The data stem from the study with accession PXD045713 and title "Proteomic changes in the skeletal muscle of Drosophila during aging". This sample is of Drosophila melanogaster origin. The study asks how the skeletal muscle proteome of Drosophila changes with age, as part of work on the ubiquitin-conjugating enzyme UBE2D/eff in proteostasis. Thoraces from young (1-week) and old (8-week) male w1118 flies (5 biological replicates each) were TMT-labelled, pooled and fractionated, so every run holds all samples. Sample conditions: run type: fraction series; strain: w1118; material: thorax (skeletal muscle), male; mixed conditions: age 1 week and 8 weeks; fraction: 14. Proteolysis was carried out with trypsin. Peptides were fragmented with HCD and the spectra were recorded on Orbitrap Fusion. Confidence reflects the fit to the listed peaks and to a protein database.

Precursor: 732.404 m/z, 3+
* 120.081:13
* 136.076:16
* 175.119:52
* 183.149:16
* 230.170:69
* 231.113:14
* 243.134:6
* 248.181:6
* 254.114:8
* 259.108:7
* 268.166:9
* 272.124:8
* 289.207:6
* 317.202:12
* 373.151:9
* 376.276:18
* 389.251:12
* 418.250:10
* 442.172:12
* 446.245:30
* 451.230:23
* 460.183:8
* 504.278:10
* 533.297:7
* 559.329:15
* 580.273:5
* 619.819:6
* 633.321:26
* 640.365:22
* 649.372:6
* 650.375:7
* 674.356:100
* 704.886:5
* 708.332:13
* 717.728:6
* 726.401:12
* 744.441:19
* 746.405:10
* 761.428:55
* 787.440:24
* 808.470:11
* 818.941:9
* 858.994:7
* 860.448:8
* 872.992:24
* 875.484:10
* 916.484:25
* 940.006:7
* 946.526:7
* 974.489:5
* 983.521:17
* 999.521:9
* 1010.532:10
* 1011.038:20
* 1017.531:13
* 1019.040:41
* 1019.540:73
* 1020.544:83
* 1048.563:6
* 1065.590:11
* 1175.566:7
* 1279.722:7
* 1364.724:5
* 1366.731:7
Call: (tmt)-SEIDLETIK(tmt)QEFER, 0.99
PTMs: a TMT 6/10/11-plex tag on the N-terminus and a TMT 6/10/11-plex tag on K9
Explained intensity: 58%
Cleavages seen: 13 of 13
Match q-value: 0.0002
Measured neutral mass: 2194.190 Da
Assignments:
* 120.081:13 "F immonium"
* 136.076:16 "n/a"
* 175.119:52 "y(1)"
* 183.149:16 "n/a"
* 230.170:69 "tag ion"
* 231.113:14 "n/a"
* 243.134:6 "EI internal"
* 248.181:6 "n/a"
* 254.114:8 "n/a"
* 259.108:7 "n/a"
* 268.166:9 "n/a"
* 272.124:8 "n/a"
* 289.207:6 "a(1)"
* 317.202:12 "b(1)"
* 373.151:9 "n/a"
* 376.276:18 "n/a"
* 389.251:12 "n/a"
* 418.250:10 "a(2)"
* 442.172:12 "n/a"
* 446.245:30 "b(2)"
* 451.230:23 "y(3)"
* 460.183:8 "n/a"
* 504.278:10 "n/a"
* 533.297:7 "y(6)^2+"
* 559.329:15 "b(3)"
* 580.273:5 "y(4)"
* 619.819:6 "n/a"
* 633.321:26 "n/a"
* 640.365:22 "y(8)^2+"
* 649.372:6 "n/a"
* 650.375:7 "n/a"
* 674.356:100 "b(4)"
* 704.886:5 "y(9)^2+"
* 708.332:13 "y(5)"
* 717.728:6 "n/a"
* 726.401:12 "precursor-18^3+"
* 744.441:19 "b(9)^2+"
* 746.405:10 "n/a"
* 761.428:55 "y(10)^2+"
* 787.440:24 "b(5)"
* 808.470:11 "b(10)^2+"
* 818.941:9 "y(11)^2+"
* 858.994:7 "n/a"
* 860.448:8 "n/a"
* 872.992:24 "b(11)^2+"
* 875.484:10 "y(12)^2+"
* 916.484:25 "b(6)"
* 940.006:7 "y(13)^2+"
* 946.526:7 "b(12)^2+"
* 974.489:5 "n/a"
* 983.521:17 "n/a"
* 999.521:9 "b(7)-18"
* 1010.532:10 "n/a"
* 1011.038:20 "b(13)^2+"
* 1017.531:13 "b(7)"
* 1019.040:41 "n/a"
* 1019.540:73 "n/a"
* 1020.544:83 "n/a"
* 1048.563:6 "y(6)-17"
* 1065.590:11 "y(6)"
* 1175.566:7 "n/a"
* 1279.722:7 "y(8)"
* 1364.724:5 "n/a"
* 1366.731:7 "n/a"